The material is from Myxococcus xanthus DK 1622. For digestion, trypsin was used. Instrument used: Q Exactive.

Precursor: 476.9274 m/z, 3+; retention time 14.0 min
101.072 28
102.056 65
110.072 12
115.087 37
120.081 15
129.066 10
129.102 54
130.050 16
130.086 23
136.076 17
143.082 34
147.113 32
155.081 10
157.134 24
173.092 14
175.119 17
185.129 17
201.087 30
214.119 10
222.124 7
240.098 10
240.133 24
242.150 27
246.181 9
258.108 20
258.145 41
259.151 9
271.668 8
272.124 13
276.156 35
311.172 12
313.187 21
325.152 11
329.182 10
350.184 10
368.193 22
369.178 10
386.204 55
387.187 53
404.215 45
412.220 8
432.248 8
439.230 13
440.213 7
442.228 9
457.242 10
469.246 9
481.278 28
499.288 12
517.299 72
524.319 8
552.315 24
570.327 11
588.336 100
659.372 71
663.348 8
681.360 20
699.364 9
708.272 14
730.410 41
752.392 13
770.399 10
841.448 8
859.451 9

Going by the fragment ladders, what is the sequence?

At charge 3+, a precursor m/z of 476.9274 gives a neutral mass of 1427.760 Da.

y ladder as read from the C-terminus, with water plus a proton (19.018) as the base:
y1 147.113: +128.095 = K
y2 276.156: +129.043 = E
y3 404.215: +128.059 = Q
y4 517.299: +113.084 = L/I
y5 588.336: +71.037 = A
y6 659.372: +71.036 = A
y7 730.410: +71.038 = A
y8 859.451: +129.041 = E
Last y ion to whole peptide (MH+): 569.32 = a gap, not read here

Take a proton (1.007) as the start and read the b series from the N-terminus:
b2 258.145: +257.138 = a gap consistent with E + K, or R + T
b3 386.204: +128.059 = Q
b4 499.288: +113.084 = L/I
b5 570.327: +71.039 = A
b6 699.364: +129.037 = E
b7 770.399: +71.035 = A
b8 841.448: +71.049 = A

Partial sequence: <257.138>QLAEAAALQEK. L is written for L/I.

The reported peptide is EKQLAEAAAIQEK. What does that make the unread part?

- EK: calculated 257.138, observed 257.138
The whole peptide comes to 1427.762 Da, against 1427.760 measured.

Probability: 0.99
Peak identities: [(101.072, "imm(Q)"), (102.056, "a1"), (115.087, "AA-CO internal"), (129.102, "y1-H2O"), (130.086, "y1-NH3"), (143.082, "AA internal"), (147.113, "y1"), (157.134, "LA-CO internal"), (173.092, "AE-CO internal"), (185.129, "LA internal"), (201.087, "AE internal"), (214.119, "AAA internal"), (240.098, "QE-H2O internal"), (240.133, "b2-H2O"), (242.150, "QL internal"), (258.108, "QE internal"), (258.145, "b2"), (259.151, "y4^2+"), (272.124, "AEA internal"), (276.156, "y2"), (313.187, "QLA internal"), (350.184, "b6^2+"), (368.193, "b3-H2O"), (369.178, "b3-NH3"), (386.204, "b3"), (387.187, "y3-NH3"), (404.215, "y3"), (412.220, "b8-H2O^2+"), (442.228, "QLAE internal"), (481.278, "b4-H2O"), (499.288, "b4"), (517.299, "y4"), (552.315, "b5-H2O"), (570.327, "b5"), (588.336, "y5"), (659.372, "y6"), (681.360, "b6-H2O"), (699.364, "b6"), (730.410, "y7"), (752.392, "b7-H2O"), (770.399, "b7"), (841.448, "b8"), (859.451, "y8")]